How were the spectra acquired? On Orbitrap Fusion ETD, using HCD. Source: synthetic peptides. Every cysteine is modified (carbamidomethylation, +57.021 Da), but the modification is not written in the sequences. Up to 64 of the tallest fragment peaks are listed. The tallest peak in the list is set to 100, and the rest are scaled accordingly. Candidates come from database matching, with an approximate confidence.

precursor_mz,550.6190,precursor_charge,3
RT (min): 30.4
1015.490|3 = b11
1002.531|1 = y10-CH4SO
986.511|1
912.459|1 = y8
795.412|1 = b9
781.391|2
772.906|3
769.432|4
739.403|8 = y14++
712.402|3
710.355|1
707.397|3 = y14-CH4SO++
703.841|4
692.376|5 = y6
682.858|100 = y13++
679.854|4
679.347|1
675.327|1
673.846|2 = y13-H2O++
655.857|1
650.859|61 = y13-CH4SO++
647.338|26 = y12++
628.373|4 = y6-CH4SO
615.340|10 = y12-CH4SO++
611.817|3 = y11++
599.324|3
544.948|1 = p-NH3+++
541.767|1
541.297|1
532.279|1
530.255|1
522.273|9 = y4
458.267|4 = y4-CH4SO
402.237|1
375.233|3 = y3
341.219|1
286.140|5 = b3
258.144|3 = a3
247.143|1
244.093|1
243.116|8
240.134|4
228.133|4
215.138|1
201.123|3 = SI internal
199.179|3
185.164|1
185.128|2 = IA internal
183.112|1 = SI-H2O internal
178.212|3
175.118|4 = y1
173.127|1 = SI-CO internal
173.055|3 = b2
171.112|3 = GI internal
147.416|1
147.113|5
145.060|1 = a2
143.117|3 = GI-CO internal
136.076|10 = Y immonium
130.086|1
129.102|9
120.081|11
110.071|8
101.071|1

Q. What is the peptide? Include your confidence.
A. DGIAARGPGYGIM[Oxidation]SIR, probability 0.99

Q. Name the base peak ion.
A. m/z 682.858 is labelled y13++, which refers to the last 13 residues (AARGPGYGIMSIR), charge 2+.